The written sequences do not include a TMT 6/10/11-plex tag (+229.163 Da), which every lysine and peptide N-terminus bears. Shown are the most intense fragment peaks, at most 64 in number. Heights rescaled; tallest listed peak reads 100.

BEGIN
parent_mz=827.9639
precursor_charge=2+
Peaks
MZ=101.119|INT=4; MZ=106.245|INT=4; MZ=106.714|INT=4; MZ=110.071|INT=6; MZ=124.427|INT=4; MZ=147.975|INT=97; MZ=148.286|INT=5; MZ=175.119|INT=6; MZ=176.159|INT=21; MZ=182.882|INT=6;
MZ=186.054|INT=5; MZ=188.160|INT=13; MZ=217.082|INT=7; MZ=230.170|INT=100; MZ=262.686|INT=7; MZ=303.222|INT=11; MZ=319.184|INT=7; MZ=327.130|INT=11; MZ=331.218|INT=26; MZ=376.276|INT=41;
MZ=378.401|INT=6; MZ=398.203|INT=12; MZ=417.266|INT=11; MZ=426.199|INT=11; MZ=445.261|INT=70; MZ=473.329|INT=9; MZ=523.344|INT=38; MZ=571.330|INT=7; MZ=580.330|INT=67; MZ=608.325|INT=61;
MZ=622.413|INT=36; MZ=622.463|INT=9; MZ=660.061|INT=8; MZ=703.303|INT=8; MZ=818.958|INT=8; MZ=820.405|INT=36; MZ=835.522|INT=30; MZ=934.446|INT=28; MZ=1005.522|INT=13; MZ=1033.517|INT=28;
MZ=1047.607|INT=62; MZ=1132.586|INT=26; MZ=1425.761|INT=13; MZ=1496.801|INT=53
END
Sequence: TNYPDNVVFK [confident]
Mods: only the fixed ones
Matched intensity: 69%
Backbone bonds with an ion: 8 of 9
Taxon: Canis lupus
Order not fixed by the main ion series: P4-D5
Peaks accounted for: whole tag at 230.170, b2 at 445.261, a3 at 580.330, y7 at 1047.607, b3 at 608.325, y1 at 376.276, y2 at 523.344, b5 at 820.405, y3 at 622.413, y5 at 835.522, b6 at 934.446, b7 at 1033.517, b1 at 331.218, b8 at 1132.586, a7 at 1005.522, internal PDNV at 426.199, internal PDN at 327.130, a1 at 303.222, a2 at 417.266, parent-H2O^2+ at 818.958

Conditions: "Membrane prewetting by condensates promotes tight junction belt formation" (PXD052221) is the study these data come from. The material is from Canis lupus familiaris. The sample: strain: MDCK-II. The proteins underwent trypsin digestion. The peptides were measured on Orbitrap Fusion Lumos.